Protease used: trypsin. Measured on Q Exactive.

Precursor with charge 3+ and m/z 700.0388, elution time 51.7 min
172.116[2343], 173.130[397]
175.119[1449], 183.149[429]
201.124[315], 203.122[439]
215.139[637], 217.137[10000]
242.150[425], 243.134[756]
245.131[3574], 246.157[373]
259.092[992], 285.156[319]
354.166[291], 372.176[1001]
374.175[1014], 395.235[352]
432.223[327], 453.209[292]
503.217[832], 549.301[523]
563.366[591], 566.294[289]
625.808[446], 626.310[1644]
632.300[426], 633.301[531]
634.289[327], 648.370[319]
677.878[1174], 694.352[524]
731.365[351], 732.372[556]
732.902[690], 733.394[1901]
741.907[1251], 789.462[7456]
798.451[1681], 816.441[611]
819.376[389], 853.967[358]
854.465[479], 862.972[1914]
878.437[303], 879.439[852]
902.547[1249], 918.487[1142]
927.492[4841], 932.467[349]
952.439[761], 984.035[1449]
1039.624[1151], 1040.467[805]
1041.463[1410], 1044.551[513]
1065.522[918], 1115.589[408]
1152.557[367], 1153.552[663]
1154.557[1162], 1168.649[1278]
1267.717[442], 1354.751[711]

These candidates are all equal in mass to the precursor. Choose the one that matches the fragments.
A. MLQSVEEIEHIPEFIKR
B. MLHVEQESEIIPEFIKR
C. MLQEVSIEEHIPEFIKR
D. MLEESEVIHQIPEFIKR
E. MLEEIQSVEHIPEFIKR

It is E, MLEEIQSVEHIPEFIKR. Matched b and y fragment ions: 10 for A, 8 for B, 10 for C, 12 for D and 17 for E.

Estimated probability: 99%
Annotation: 175.12 -> y1, 215.14 -> internal LE-CO, 217.14 -> a2, 242.15 -> internal IQ, 243.13 -> internal LE, 245.13 -> b2, 259.09 -> internal EE, 354.17 -> internal LEE-H2O, 372.18 -> internal LEE, 374.18 -> b3, 395.24 -> y6²⁺, 453.21 -> internal SVEH, 503.22 -> b4, 563.37 -> y4, 677.88 -> y11²⁺, 732.90 -> y12-H2O²⁺, 733.39 -> y12-NH3²⁺, 741.91 -> y12²⁺, 789.46 -> y6, 798.45 -> y13²⁺, 853.97 -> y14-H2O²⁺, 854.47 -> y14-NH3²⁺, 862.97 -> y14²⁺, 902.55 -> y7, 918.49 -> y15-H2O²⁺, 927.49 -> y15²⁺, 984.04 -> y16²⁺, 1168.65 -> y9, 1267.72 -> y10, 1354.75 -> y11